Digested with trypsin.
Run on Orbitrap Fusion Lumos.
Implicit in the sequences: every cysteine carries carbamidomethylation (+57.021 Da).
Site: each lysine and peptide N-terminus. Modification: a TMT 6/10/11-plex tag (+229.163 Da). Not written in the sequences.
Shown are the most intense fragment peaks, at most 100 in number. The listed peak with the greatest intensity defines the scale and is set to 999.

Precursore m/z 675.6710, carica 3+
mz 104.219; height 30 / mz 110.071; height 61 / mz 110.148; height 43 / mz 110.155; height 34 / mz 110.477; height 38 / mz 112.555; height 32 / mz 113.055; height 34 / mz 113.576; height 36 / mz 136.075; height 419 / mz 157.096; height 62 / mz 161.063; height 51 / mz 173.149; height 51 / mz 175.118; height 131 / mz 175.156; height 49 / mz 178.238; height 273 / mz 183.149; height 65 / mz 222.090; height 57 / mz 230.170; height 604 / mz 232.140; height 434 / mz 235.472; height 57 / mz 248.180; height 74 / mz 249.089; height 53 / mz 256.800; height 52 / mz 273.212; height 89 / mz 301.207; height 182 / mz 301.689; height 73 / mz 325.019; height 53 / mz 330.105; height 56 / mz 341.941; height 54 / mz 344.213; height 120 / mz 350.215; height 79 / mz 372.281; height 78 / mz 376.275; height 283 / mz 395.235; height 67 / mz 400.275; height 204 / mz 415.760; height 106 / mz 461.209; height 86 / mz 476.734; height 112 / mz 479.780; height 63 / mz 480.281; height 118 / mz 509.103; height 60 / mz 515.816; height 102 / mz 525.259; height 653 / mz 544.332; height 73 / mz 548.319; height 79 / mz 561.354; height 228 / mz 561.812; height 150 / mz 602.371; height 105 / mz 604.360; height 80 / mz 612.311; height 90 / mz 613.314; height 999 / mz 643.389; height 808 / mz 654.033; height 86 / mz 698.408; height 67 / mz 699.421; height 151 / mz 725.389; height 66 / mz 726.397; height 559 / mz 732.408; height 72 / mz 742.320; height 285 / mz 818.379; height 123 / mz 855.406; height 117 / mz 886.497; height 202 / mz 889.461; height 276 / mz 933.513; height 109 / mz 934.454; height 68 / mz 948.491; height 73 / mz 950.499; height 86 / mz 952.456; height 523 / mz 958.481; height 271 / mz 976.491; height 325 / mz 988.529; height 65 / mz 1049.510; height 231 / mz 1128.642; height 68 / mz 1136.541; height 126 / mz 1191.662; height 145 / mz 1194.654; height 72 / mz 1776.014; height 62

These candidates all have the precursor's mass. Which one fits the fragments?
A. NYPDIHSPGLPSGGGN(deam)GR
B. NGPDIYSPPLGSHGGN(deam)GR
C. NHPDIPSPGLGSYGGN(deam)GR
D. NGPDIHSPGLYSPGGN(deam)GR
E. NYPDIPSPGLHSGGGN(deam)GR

Option B: NGPDIYSPPLGSHGGN(deam)GR.

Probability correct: 98%
Interpreted peaks: b4 (613.314); y11++ (525.259); tag ion (230.170); b5 (726.397); y10 (952.456); y2 (232.140); immonium Y (136.075); b7 (976.491); y8 (742.320); b6 (889.461); b7-H2O (958.481); y11 (1049.510); y1 (175.118); y12 (1136.541); b1 (344.213); b3-H2O (480.281); y9 (855.406); y10++ (476.734); y5 (461.209); a7 (948.491); y10-H2O (934.454); immonium H (110.071)